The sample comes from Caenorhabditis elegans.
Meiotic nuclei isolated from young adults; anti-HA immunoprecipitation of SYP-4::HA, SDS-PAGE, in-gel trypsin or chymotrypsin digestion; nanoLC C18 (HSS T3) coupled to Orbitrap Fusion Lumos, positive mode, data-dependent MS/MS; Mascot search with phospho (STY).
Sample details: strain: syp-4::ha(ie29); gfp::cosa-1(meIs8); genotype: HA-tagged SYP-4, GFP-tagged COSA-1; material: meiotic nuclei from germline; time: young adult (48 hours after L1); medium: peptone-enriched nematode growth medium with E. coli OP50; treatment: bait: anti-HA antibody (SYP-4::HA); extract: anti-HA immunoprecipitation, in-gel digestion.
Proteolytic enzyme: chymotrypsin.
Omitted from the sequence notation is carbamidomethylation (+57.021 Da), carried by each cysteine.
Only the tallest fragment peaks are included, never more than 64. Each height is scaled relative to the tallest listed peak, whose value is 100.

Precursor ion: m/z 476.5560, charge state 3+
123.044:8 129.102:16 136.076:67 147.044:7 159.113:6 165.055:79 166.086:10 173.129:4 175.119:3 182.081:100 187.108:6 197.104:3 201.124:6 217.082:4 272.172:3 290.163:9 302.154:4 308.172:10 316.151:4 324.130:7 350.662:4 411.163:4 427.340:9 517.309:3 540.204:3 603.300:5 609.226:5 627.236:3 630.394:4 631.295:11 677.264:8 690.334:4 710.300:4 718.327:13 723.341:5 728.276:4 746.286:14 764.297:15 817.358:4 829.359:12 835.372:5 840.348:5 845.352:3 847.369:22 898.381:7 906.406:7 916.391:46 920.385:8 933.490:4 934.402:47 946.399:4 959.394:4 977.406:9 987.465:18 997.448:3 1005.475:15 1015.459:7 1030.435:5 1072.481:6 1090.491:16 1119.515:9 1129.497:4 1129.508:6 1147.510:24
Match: GIHGEHSESVGGVY (confident, 99%)
Elemental formula: C61H90N18O22 | Monoisotopic mass: 1426.6477 Da | Mass error: -1.1 ppm | Explained intensity: 58% | Bond coverage: 8 of 13 | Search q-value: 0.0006 | From protein: arginine kinase (CELE_W10C8.5, O45011) | Position in protein: 352-365 | Neutral mass: 1426.646 Da | Peptide ends: one end was not made by the enzyme | Order not fixed by the main ion series: G1-H3, G4-H6, V10-G11
Peak assignments: Y immonium (136.076), internal SV-28 (159.113), y1 (182.081), internal SV (187.108), internal SE (217.082), b3-18 (290.163), b3 (308.172), b6^2 (316.151), internal HGE (324.130), b7-18^2 (350.662), internal GEHS (411.163), a6 (603.300), b6 (631.295), a7 (690.334), b7 (718.327), b8-18 (829.359), b8 (847.369), a9 (906.406), b9-18 (916.391), b9 (934.402), b10-18 (1015.459), b11-18 (1072.481), b11 (1090.491), a12 (1119.515), b12-18 (1129.497), b12 (1147.510)